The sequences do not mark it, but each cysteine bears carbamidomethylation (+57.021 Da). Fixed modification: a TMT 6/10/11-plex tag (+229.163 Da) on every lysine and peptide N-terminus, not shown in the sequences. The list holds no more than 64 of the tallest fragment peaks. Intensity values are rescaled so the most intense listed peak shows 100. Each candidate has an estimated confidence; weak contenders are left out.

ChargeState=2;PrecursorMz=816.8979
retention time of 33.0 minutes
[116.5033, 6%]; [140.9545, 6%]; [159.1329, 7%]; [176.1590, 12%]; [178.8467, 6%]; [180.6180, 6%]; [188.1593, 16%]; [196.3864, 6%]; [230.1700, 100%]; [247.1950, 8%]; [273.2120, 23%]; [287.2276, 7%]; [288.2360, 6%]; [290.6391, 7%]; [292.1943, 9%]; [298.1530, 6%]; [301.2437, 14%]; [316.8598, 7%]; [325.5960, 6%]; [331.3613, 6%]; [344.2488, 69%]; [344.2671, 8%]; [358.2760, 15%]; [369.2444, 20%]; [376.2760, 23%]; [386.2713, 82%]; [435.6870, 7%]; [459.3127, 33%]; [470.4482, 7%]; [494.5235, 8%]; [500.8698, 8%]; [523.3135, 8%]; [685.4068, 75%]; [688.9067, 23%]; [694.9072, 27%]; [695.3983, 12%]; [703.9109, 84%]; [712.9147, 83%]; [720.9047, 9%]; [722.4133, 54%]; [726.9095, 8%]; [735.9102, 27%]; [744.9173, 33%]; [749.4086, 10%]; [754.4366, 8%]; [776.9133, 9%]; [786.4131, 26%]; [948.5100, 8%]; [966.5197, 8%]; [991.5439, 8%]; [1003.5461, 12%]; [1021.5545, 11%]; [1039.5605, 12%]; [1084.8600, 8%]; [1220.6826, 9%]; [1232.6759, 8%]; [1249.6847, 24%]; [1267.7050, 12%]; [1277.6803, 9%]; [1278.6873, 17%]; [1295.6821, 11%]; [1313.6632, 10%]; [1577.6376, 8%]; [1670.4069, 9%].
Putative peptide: RPM[Oxidation]SS[Phospho]PEM[Oxidation]K
Estimated confidence: tentative, 45%
Lower-ranked matches: RPM[Oxidation]S[Phospho]SPEM[Oxidation]K (tentative, 45%)
Source protein: Host cell factor 1 (HCFC1, P51610)
Species: Homo sapiens
Annotated peaks under the best match: intact tag 230.1700, a(1) 358.2760, y(1) 376.2760, b(1) 386.2713, y(2)-CH4SO 459.3127, y(2) 523.3135, y(4)-CH4SO 685.4068, y(4) 749.4086, b(5)-H3PO4 786.4131

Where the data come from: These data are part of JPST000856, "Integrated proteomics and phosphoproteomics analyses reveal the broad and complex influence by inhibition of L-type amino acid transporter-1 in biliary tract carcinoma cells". The sample analysed here came from Homo sapiens. Cleavage enzyme: trypsin. Note that the instrument was Q Exactive.